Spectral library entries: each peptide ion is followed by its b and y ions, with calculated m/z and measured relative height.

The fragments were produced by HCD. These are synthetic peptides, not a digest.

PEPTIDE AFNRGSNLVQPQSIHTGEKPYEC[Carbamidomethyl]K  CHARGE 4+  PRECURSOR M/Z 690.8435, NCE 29
147.113 8 y1+
219.113 2 b2+
307.143 13 y2+
374.180 6 b7++
430.722 17 b8++
480.257 4 b9++
544.286 4 b10++
556.258 2 y9++
558.603 21 y14+++
599.249 2 y4+
624.788 6 y10++
646.326 4 b18+++
681.330 2 y11++
696.302 21 y5+
724.846 9 y12++
747.353 23 b7+
788.875 6 y13++
837.401 100 y14++
848.087 4 y22+++
860.437 51 b8+
901.431 6 y15++
950.965 6 y16++
959.506 32 b9+
1010.461 6 y8+
1087.564 11 b10+
1111.509 6 y9+
1248.568 6 y10+

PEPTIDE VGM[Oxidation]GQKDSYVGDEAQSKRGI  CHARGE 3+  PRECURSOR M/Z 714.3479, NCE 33
157.097 13 b2+
304.133 8 b3+
344.709 9 y6++
345.224 14 y3+
361.154 3 b4+
380.227 31 y7++
410.187 5 b8++
444.749 31 y8++
473.319 11 y4+
489.213 10 b5+
491.719 8 b9++
502.262 17 y9++
530.773 41 y10++
541.253 5 b10++
560.352 58 y5+
580.307 17 y11++
617.308 5 b6+
627.277 13 b12++
688.410 55 y6+
691.798 5 b13++
705.355 14 y13++
732.334 6 b7+
759.447 56 y7+
762.868 16 y14++
819.367 17 b8+
826.916 25 y15++
888.490 36 y8+
919.456 33 y17++
982.430 44 b9+
1003.517 21 y9+
1021.484 13 y19++
1060.538 100 y10+
1081.498 13 b10+
1138.520 4 b11+
1159.607 17 y11+
1253.547 5 b12+

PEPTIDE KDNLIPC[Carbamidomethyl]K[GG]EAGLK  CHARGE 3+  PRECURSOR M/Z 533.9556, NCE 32
147.113 14 y1+
244.129 7 b2+
260.197 2 y2+
317.218 8 y3+
358.172 9 b3+
388.255 12 y4+
460.237 3 y7++
471.256 52 b4+
508.763 100 y8++
517.298 14 y5+
565.305 3 y9++
584.340 40 b5+
681.393 2 b6+
759.436 15 y6+
841.424 2 b7+
919.467 18 y7+
1016.519 60 y8+

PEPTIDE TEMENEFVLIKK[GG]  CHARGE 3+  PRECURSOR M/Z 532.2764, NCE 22
231.098 50 b2+
251.671 2 y3++
261.156 9 y1+
308.213 21 y4++
357.747 12 y5++
362.138 5 b3+
389.251 22 y2+
431.281 7 y6++
495.803 2 y7++
502.335 50 y3+
552.824 5 y8++
605.224 6 b5+
615.419 100 y4+
617.346 11 y9++
682.866 77 y10++
714.487 49 y5+
734.266 54 b6+
747.387 7 y11++
861.556 13 y6+
881.335 38 b7+
980.403 16 b8+
990.598 2 y7+
1093.487 2 b9+
1104.641 3 y8+

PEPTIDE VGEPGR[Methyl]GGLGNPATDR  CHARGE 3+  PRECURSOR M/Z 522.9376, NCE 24
157.097 10 b2+
175.119 1 y1+
280.145 24 y5++
286.140 12 b3+
337.167 2 y6++
391.194 4 y3+
419.233 2 b9++
422.220 2 y8++
447.743 2 b10++
462.231 3 y4+
504.765 13 b11++
553.291 2 b12++
559.283 27 y5+
592.810 3 y12++
641.337 100 y13++
673.326 1 y6+
696.847 2 b15++
705.858 17 y14++
730.348 3 y7+
734.369 63 y15++
837.458 2 b9+
894.479 2 b10+
1008.522 7 b11+

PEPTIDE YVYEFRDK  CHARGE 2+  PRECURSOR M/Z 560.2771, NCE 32
147.113 1 y1+
263.139 19 b2+
418.241 2 y3+
426.202 2 b3+
429.211 19 y6++
429.711 5 b6++
478.745 6 y7++
565.309 21 y4+
694.352 20 y5+
857.415 100 y6+
858.414 31 b6+
956.484 13 y7+
973.441 1 b7+

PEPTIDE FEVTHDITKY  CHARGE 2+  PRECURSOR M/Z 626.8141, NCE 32
182.081 33 y1+
277.118 100 b2+
310.176 33 y2+
365.164 2 b6++
376.187 8 b3+
388.701 9 y6++
411.224 12 y3+
439.224 16 y7++
477.234 4 b4+
488.759 13 y8++
524.308 7 y4+
536.277 2 b9++
553.280 10 y9++
614.293 8 b5+
639.335 14 y5+
729.320 52 b6+
776.394 23 y6+
842.404 30 b7+
877.441 29 y7+
943.452 24 b8+
976.510 29 y8+
1071.547 3 b9+
1105.552 6 y9+

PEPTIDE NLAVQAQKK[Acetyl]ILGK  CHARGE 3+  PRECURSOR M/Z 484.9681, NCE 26
147.113 4 y1+
204.134 6 y2+
228.134 12 b2+
299.171 5 b3+
317.218 4 y3+
430.302 1 y4+
464.303 6 y8++
528.332 12 y9++
577.866 29 y10++
600.408 3 y5+
613.385 100 y11++
669.927 5 y12++
728.503 2 y6+
856.561 1 y7+
927.599 5 y8+
1055.657 2 y9+

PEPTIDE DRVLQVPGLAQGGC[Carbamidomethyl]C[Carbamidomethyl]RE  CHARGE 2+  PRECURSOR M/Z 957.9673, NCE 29
148.060 4 y1+
272.135 3 b2+
484.288 3 b4+
612.346 6 b5+
711.415 15 b6+
806.390 3 b15++
884.441 12 b16++
900.454 100 y16++
978.573 3 b9+
1049.610 3 b10+
1177.669 3 b11+
1204.520 23 y11+
1303.588 4 y12+